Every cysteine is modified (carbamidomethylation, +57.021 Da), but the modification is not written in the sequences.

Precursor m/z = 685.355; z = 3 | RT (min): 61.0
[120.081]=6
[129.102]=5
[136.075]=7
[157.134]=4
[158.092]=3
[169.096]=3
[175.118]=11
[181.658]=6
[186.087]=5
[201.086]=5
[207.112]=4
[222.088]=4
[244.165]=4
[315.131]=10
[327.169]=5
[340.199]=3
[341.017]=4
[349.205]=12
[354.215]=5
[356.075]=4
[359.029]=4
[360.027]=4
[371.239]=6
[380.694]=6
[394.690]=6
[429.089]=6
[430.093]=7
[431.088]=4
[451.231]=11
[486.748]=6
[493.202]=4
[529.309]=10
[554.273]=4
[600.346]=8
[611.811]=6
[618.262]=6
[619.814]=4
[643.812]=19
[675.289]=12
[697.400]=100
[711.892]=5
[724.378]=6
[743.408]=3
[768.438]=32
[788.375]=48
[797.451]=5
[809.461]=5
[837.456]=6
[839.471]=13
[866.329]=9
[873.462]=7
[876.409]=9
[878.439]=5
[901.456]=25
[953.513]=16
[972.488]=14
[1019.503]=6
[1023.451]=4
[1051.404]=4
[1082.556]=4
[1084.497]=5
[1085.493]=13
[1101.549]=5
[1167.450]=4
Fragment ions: y1 175.118, y3 371.239, y5 529.309, y6 600.346, y7 697.400, y7^2+ 349.205, y8 768.438, y9 839.471, y10 953.513, y11 1082.556, b5 618.262, b6 675.289, b7 788.375, b7^2+ 394.690, b8 901.456, b8^2+ 451.231, b9 972.488, b9^2+ 486.748, b12^2+ 643.812, y1-NH3 158.092, y3-NH3 354.215, y7-H2O^2+ 340.199, b7-CH4SO 724.378, b8-CH4SO 837.456, b10-NH3 1084.497, a8 873.462, AP internal 169.096, NA internal 186.087, AE internal 201.086, QAD internal 315.131, PAGT internal 327.169
Call: RM(ox)QADGLIAENAAPAGTPVR
How sure: confident
Other contenders: none close
Monoisotopic mass: 2053.0375 Da; Matched intensity: 71%; Backbone bonds with an ion: 13 of 19; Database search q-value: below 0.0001; Protein's organism: Mycobacterium tuberculosis; Residues the ladder does not order: R1-D5, G16-T17, P18-V19

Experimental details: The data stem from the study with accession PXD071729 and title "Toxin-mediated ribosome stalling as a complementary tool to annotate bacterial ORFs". The sample was sourced from Mycobacterium tuberculosis H37Rv. The peptides result from digestion with trypsin. Instrument | Orbitrap Eclipse.